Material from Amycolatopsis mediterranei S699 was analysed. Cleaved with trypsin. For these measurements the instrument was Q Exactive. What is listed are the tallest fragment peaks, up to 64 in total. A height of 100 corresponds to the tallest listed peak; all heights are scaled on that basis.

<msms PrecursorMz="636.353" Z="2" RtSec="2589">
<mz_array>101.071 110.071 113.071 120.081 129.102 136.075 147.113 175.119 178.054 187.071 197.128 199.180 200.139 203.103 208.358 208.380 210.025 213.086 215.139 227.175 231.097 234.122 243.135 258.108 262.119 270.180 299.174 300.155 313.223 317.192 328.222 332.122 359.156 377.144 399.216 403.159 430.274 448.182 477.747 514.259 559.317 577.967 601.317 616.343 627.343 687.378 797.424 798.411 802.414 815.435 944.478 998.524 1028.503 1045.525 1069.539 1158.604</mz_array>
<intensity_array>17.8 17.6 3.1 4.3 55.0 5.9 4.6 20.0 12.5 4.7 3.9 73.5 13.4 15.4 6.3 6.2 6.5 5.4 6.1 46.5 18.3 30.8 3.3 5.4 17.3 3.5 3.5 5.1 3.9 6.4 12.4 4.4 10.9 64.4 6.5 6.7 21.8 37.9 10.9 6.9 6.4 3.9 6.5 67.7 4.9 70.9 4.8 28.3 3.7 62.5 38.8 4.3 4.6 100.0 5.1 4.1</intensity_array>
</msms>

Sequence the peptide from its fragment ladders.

Precursor m/z = 636.353, charge = 2+, neutral mass = 1270.691 Da.

Beginning at water plus a proton (19.018), read the y ions from the C-terminus:
y1 175.119: +156.101 = R
y3 317.192: +142.073 = maybe A + A
y4 430.274: +113.082 = L/I
y5 559.317: +129.043 = E
y6 616.343: +57.026 = G
y7 687.378: +71.035 = A
y8 815.435: +128.057 = Q
y9 944.478: +129.043 = E
y10 1045.525: +101.047 = T
y11 1158.604: +113.079 = L/I
How far from the last y ion to MH+? 113.09 = L/I

Reading the b ions from the N-terminus, with a proton (1.007) as the start:
b2 227.175: +226.168 = maybe L/I + L/I
b3 328.222: +101.047 = T

So far the sequence reads LLTEQAGEL{142.073}R, with masses in place of the unread parts. L = Leu or Ile.

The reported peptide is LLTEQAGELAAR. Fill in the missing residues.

- AA: calculated 142.074, observed 142.073
The whole peptide comes to 1270.688 Da, against 1270.691 measured.

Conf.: 0.99
Peak identities: immonium Q at 101.071; y1 at 175.119; int GE at 187.071; int LT-H2O at 197.128; a2 at 199.180; int TE-CO at 203.103; int TE-H2O at 213.086; int LT at 215.139; b2 at 227.175; int TE at 231.097; int EL at 243.135; int EQ at 258.108; int GEL at 300.155; y3 at 317.192; b3 at 328.222; int TEQ at 359.156; y8-H2O++ at 399.216; y4 at 430.274; y10-H2O++ at 514.259; y5 at 559.317; y6 at 616.343; parent-H2O++ at 627.343; y7 at 687.378; y8-H2O at 797.424; y8-NH3 at 798.411; y8 at 815.435; y9 at 944.478; y10-NH3 at 1028.503; y10 at 1045.525; y11 at 1158.604